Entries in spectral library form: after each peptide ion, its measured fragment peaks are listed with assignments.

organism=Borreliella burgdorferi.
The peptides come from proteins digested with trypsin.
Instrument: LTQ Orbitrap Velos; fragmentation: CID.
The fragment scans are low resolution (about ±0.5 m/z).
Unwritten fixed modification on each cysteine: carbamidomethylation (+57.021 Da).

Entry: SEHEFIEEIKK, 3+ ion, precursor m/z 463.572
249.22	8	?
250.28	3	?
251.18	5	?
277.25	7	?
293.22	4	?
305.25	4	?
313.38	5	?
314.64	4	?
327.29	4	?
328.25	4	?
334.69	8	?
335.48	6	?
336.36	8	?
341.26	4	?
342.29	4	?
349.41	5	?
350.29	4	?
356.92	12	?
358.32	10	?
359.29	7	?
363.31	5	?
371.39	4	?
372.30	5	?
373.33	7	?
374.45	5	?
375.41	4	?
376.32	3	?
377.23	11	?
378.26	4	?
385.47	5	?
387.40	4	?
388.43	3	?
389.46	5	?
390.50	4	?
391.46	11	?
392.15	6	?
399.27	3	?
400.36	5	?
401.27	5	?
402.22	5	?
403.19	6	?
404.32	5	?
405.47	8	?
406.50	6	?
407.32	8	?
409.30	4	?
410.40	4	?
413.85	11	?
415.03	4	?
416.37	4	?
417.27	11	?
418.34	11	?
419.30	16	?
420.37	12	?
421.24	6	?
422.12	3	?
423.03	6	?
427.34	14	?
428.45	17	?
430.64	5	?
431.42	5	?
432.57	4	?
433.45	5	?
434.36	5	?
435.38	4	?
436.48	7	?
440.03	4	?
441.13	6	?
442.26	8	?
443.24	9	?
444.57	15	?
445.30	100	?
446.25	90	?
447.28	9	?
448.48	8	?
449.39	5	?
451.82	21	?
452.91	5	?
454.06	26	y7^2+
454.99	26	?
456.30	14	?
457.12	17	?
457.81	14	precursor-H2O^3+
477.24	6	?
488.04	4	?
503.08	3	?
517.27	5	?
518.47	4	?
572.61	4	?
573.55	7	?
586.96	27	y9^2+
587.94	4	?
628.53	3	?
629.46	4	?
630.45	6	?
644.55	5	?
646.40	7	y5
649.42	5	?
650.47	4	?
651.41	22	y10^2+
Reliability: good